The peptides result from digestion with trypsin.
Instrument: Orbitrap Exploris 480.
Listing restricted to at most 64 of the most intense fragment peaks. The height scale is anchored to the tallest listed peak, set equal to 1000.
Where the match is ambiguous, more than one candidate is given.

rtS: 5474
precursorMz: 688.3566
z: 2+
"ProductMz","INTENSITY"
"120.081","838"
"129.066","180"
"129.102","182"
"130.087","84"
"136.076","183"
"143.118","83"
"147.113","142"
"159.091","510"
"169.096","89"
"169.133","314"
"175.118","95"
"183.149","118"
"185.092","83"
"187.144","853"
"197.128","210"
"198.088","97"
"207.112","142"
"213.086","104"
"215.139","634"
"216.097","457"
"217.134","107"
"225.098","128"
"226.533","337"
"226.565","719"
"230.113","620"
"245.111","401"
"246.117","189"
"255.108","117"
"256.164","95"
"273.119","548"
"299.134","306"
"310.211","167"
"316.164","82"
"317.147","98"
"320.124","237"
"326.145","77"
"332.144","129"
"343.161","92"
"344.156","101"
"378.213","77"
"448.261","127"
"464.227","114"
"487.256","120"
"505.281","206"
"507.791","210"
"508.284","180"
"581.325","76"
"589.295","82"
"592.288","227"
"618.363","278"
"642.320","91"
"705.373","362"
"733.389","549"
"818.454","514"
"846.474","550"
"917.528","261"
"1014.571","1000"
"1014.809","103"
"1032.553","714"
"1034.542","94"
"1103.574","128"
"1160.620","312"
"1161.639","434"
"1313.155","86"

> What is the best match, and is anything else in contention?
TNGAWIDLGGMLK
Confidence: 99%

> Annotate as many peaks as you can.
129.102: y1-H2O
130.087: y1-NH3
147.113: y1
159.091: imm(W)
198.088: b2-H2O
216.097: b2
255.108: b3-H2O
273.119: b3
316.164: a4
326.145: b4-H2O
343.161: DLGG internal
344.156: b4
448.261: y4
505.281: y5
618.363: y6
733.389: y7
846.474: y8
1032.553: y9
1160.620: y11

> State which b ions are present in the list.
b2, b3 and b4.

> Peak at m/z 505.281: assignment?
m/z 505.281 represents y5, namely the last 5 residues (GGMLK), charge 1+.